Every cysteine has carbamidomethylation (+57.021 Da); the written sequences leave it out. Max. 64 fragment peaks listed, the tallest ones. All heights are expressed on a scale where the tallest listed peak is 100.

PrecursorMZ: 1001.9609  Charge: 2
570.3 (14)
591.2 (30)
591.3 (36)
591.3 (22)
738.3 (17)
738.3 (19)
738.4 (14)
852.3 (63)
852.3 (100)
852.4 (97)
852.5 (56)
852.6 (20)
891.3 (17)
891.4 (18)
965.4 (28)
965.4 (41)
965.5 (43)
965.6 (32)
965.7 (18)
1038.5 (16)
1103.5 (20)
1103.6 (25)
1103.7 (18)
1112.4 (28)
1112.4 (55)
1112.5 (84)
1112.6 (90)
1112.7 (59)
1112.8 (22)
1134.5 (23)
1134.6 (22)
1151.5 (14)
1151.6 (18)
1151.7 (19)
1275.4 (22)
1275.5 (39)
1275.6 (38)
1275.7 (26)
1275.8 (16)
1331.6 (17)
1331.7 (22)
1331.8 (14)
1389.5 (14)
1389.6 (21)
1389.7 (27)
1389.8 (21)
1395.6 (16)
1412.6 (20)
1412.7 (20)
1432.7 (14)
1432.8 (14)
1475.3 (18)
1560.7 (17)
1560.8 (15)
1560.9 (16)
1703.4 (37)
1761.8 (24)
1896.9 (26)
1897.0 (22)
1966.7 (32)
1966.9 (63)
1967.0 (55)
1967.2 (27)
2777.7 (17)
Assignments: 591.3 = y5; 738.3 = y6 +F; 852.3 = y7 +N; 965.5 = y8 +I; 1112.6 = y9 +F; 1275.5 = y10 +Y; 1389.7 = y11 +N; 1761.8 = y14 +DEQ; 891.4 = b7; 1038.5 = b8 +F; 1151.7 = b9 +I; 1412.7 = b11 +NF; 1134.5 = b9-NH3; 1395.6 = b11-NH3
Top hit: LQDEQNYFINFSEEAR
Estimated probability: 0.99
Mods: none; Calculated mass: 2001.9068 Da; Error: +0.2 ppm; From protein: IstB-like ATP binding family protein (TS59_0675, A0AAE2JTN0); Residues: 636-651; Neutral mass: 2001.907 Da; Order taken from the database: L1-Q2, D3-Q5, S12-R16

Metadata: Species in the dataset: Mycoplasmoides genitalium G37 and Mycoplasma mycoides subsp. capri str. GM12. The sample: strain: JCVI-Syn3A; material: membrane-enriched cell fraction; genotype: synthetic minimal genome; medium: SP4 medium with 3 mg/mL maltose; time: stationary phase; extract: trypsin/Lys-C digest, C18 cleanup. The sample was digested using trypsin. Mass spectrometer: LTQ Orbitrap Velos Pro. Fragment masses are of low resolution, good to about 0.5 m/z.